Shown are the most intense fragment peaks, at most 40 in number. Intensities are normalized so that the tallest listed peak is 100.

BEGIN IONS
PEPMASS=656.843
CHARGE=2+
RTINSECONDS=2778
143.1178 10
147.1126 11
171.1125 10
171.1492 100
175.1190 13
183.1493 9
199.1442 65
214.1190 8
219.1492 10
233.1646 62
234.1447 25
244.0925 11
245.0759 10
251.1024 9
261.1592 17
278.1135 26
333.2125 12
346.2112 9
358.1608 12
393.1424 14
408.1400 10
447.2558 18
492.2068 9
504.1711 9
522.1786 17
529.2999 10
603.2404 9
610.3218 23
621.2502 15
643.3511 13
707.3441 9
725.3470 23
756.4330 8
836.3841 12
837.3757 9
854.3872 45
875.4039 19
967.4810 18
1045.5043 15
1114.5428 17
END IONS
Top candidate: VVFIEDYNVSK (99%)
Modified residues: none
Matched intensity: 75%
Backbone bonds with an ion: 9 of 10
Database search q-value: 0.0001
Protein match: Alpha-1,4 glucan phosphorylase (MMYC01_204642, A0A175W322)
Order not fixed by the main ion series: none
Fragment ions: [(147.1126, "y1"), (171.1492, "a2"), (199.1442, "b2"), (214.1190, "internal NV"), (233.1646, "internal FI-CO"), (234.1447, "y2"), (245.0759, "internal ED"), (261.1592, "internal FI"), (278.1135, "internal YN"), (333.2125, "y3"), (346.2112, "b3"), (358.1608, "internal IED"), (393.1424, "internal DYN"), (408.1400, "internal EDY"), (447.2558, "y4"), (492.2068, "internal DYNV"), (522.1786, "internal EDYN"), (610.3218, "y5"), (725.3470, "y6"), (836.3841, "y7-H2O"), (854.3872, "y7"), (967.4810, "y8"), (1114.5428, "y9")]

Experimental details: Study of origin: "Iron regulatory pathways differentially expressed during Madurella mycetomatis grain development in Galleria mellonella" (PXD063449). Species: Madurella mycetomatis. The sample: strain: MM55; material: mycelia; treatment: iron limitation; time: 7 days; medium: iron-deplete yeast nitrogen base with glucose and glutamine, pH 6.5; extract: SDS lysate, FASP tryptic digest. Cleavage enzyme: trypsin. Precursors were fragmented using HCD; instrument: Q Exactive.